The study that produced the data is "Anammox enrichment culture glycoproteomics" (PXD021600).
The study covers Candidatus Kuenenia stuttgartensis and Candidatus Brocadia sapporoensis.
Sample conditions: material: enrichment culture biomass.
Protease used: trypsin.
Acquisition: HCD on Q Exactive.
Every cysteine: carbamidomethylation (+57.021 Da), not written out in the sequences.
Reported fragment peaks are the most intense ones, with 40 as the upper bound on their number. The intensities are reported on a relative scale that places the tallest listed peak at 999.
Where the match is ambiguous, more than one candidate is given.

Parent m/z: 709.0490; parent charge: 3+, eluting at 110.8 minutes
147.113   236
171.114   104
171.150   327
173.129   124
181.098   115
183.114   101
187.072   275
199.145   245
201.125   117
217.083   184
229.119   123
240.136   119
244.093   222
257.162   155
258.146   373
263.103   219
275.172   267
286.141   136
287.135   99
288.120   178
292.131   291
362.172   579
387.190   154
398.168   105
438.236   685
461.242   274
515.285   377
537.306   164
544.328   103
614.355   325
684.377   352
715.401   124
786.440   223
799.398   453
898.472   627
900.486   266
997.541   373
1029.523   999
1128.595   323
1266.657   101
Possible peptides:
1. KSEAVVTAGGEVVVDFVYQK (prob. 0.99)
Intensity explained: 95%
Bond coverage: 14 of 19
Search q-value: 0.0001
Order not shown by the fragments: K1-V5
Fragment matches:
- y1, 147.113
- AV internal, 171.114
- VV-28 internal, 171.150
- VT-28 internal, 173.129
- VT-18 internal, 183.114
- GE internal, 187.072
- VV internal, 199.145
- VT internal, 201.125
- SE internal, 217.083
- EV internal, 229.119
- GGE internal, 244.093
- y2-18, 257.162
- b5(2+), 258.146
- DF internal, 263.103
- y2, 275.172
- GEV internal, 286.141
- TAGG internal, 287.135
- SEA internal, 288.120
- YQ internal, 292.131
- VDF internal, 362.172
- SEAV internal, 387.190
- y3, 438.236
- VVDF internal, 461.242
- b5, 515.285
- y4, 537.306
- b6, 614.355
- y5, 684.377
- b7, 715.401
- b8, 786.440
- y6, 799.398
- y7, 898.472
- b10, 900.486
- y8, 997.541
- b11, 1029.523
- b12, 1128.595